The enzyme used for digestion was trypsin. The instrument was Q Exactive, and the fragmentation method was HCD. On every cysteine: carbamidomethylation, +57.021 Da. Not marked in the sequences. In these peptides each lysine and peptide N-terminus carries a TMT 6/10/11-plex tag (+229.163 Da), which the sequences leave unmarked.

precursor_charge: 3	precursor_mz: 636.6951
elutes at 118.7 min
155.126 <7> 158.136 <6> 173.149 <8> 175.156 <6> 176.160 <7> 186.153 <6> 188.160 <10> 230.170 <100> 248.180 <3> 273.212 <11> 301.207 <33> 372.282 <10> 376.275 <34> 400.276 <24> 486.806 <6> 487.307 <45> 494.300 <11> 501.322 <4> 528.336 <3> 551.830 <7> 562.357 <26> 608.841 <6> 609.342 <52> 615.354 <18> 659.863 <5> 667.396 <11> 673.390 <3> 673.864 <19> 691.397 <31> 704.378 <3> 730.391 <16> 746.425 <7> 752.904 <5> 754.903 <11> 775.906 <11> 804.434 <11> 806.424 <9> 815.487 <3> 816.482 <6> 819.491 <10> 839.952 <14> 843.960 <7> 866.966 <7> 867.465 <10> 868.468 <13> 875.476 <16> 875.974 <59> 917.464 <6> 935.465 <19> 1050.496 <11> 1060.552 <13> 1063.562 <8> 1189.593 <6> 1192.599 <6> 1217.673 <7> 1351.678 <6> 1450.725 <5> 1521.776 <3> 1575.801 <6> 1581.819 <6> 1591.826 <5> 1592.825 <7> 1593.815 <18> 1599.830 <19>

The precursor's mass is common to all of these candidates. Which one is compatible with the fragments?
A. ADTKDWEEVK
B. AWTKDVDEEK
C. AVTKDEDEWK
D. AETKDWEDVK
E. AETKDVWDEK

AVTKDEDEWK, option C. Matching the b and y ions to the spectrum gives 3 for A, 3 for B, 17 for C, 4 for D and 5 for E.

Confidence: 0.99
Peak annotations: 230.170 = whole tag; 273.212 = a1; 301.207 = b1; 372.282 = a2; 376.275 = y1; 400.276 = b2; 487.307 = b5(2+); 501.322 = b3; 551.830 = b6(2+); 562.357 = y2; 609.342 = b7(2+); 673.390 = y3-H2O; 673.864 = b8(2+); 691.397 = y3; 704.378 = y7(2+); 754.903 = y8(2+); 804.434 = y9(2+); 806.424 = y4; 917.464 = y5-H2O; 935.465 = y5; 1050.496 = y6; 1217.673 = b7